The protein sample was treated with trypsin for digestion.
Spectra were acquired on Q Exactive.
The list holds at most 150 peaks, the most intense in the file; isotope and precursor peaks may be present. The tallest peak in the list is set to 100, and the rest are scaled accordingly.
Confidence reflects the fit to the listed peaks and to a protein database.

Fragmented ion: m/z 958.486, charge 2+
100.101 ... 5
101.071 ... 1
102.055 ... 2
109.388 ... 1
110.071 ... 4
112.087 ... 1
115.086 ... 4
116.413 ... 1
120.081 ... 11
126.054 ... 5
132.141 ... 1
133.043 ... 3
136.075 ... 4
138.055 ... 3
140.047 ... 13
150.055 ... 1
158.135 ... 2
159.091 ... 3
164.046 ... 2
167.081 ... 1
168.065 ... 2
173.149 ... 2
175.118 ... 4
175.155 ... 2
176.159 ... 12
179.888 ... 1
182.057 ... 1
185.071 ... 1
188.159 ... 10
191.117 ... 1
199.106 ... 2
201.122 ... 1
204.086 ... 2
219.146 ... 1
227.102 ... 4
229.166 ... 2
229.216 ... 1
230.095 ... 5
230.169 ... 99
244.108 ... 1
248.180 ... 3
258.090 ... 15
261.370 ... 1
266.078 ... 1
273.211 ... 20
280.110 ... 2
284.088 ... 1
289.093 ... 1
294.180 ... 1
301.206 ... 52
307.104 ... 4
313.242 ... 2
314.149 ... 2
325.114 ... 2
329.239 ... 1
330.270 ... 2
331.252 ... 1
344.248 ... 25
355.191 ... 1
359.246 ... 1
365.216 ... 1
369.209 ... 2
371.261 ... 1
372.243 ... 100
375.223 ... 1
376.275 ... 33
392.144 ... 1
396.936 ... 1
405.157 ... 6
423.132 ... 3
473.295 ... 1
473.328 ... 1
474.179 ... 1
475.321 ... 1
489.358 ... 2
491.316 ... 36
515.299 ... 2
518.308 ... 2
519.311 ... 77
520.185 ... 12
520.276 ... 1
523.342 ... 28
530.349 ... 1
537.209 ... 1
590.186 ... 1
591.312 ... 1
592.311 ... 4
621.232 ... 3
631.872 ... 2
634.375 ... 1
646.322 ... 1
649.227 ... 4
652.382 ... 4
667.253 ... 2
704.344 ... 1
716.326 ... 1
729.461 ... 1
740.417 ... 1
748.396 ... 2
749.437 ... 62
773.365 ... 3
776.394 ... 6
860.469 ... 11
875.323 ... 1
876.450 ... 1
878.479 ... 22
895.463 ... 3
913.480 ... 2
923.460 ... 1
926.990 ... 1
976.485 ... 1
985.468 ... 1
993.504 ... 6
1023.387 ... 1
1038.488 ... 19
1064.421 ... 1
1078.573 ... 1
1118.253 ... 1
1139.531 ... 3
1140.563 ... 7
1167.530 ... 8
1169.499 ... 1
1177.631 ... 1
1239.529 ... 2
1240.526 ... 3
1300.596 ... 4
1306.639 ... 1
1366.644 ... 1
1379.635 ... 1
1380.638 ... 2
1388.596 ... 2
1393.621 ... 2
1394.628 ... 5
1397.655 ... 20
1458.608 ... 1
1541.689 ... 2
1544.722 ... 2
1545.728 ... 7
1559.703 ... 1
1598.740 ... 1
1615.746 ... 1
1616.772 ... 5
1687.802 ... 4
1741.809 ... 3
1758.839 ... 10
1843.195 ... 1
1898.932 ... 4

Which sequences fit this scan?
[TMT6plex]-AAFPC[Carbamidomethyl]FDEPEFK[TMT6plex] (confidence 99%)

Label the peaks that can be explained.
372.243 b2 | 230.169 intact tag | 519.311 b3 | 749.437 y4 | 301.206 b1 | 491.316 a3 | 376.275 y1 | 523.342 y2 | 344.248 a2 | 878.479 y5 | 1397.655 y9 | 273.211 a1 | 1038.488 b7 | 258.090 int(PC[Carbamidomethyl]) | 520.185 int(PC[Carbamidomethyl]FD) | 860.469 y5-H2O | 120.081 imm F | 1167.530 b8 | 1140.563 y7 | 993.504 y6 | 776.394 b5 | 405.157 int(FPC[Carbamidomethyl]) | 230.095 int(PC[Carbamidomethyl]-CO) | 649.227 int(PC[Carbamidomethyl]FDE) | 227.102 int(EP) | 1300.596 y8 | 652.382 y3 | 423.132 int(C[Carbamidomethyl]FD) | 133.043 imm C(cam) | 895.463 a6 | 1139.531 a8 | 199.106 int(EP-CO) | 1380.638 y9-NH3 | 1393.621 b10 | 102.055 imm E | 748.396 a5 | 1544.722 y10 | 634.375 y3-H2O | 976.485 y6-NH3 | 1615.746 y11 | 923.460 b6 | 1598.740 y11-NH3 | 1379.635 y9-H2O | 359.246 y1-NH3 | 392.144 int(FDE)

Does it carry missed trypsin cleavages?
No, none.

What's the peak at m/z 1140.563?
It is y7 at m/z 1140.563: the last 7 residues (FDEPEFK), charge 1+.